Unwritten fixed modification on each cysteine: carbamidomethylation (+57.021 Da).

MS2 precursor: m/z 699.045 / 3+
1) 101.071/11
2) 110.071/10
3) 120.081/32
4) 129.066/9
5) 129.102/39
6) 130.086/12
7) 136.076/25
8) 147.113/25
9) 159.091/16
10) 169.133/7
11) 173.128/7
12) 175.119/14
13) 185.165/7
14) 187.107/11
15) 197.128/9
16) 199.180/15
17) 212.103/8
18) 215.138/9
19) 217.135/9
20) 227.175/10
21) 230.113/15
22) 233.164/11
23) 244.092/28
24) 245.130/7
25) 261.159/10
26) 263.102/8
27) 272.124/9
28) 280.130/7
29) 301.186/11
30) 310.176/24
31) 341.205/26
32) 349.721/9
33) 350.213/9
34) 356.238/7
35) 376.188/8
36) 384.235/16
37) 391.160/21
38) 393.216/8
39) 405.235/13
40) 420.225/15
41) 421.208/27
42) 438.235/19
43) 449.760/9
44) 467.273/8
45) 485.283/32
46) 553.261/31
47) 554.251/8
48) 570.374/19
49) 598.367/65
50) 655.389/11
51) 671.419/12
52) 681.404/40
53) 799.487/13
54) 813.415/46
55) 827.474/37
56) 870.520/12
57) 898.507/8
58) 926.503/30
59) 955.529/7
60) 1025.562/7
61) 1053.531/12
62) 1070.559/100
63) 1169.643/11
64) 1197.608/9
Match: RQVTLTQAGDVLLFDQYK
How sure: very strong, 99%
Modifications: none
Intensity explained: 84%
Bonds covered: 14 of 17
Observed mass: 2094.113 Da
Stretches of unproven order: R1-V3, L13-F14
Peak annotations:
imm. Q 101.071
imm. F 120.081
internal-AG 129.066
y1-18 129.102
y1-17 130.086
imm. Y 136.076
y1 147.113
internal-TL-18 197.128
internal-LL-28 199.180
internal-TQ-18 212.103
internal-TL 215.138
internal-LL 227.175
internal-TQ 230.113
internal-LF-28 233.164
internal-DQ 244.092
internal-LF 261.159
internal-FD 263.102
internal-GDV 272.124
y2 310.176
b6-18^2+ 341.205
b6^2+ 350.213
a3 356.238
internal-LFD 376.188
b3 384.235
internal-FDQ 391.160
b7-18^2+ 405.235
y3-18 420.225
y3-17 421.208
y3 438.235
b8^2+ 449.760
b4-18 467.273
b4 485.283
y4 553.261
a5 570.374
b5 598.367
b6-18 681.404
y6 813.415
b7 827.474
a8 870.520
b8 898.507
y7 926.503
b9 955.529
y8 1025.562
b10-17 1053.531
b10 1070.559
y10 1197.608

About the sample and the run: Experimental condition: run type: standard. The data were collected using HCD fragmentation. These are synthetic peptides, not a digest.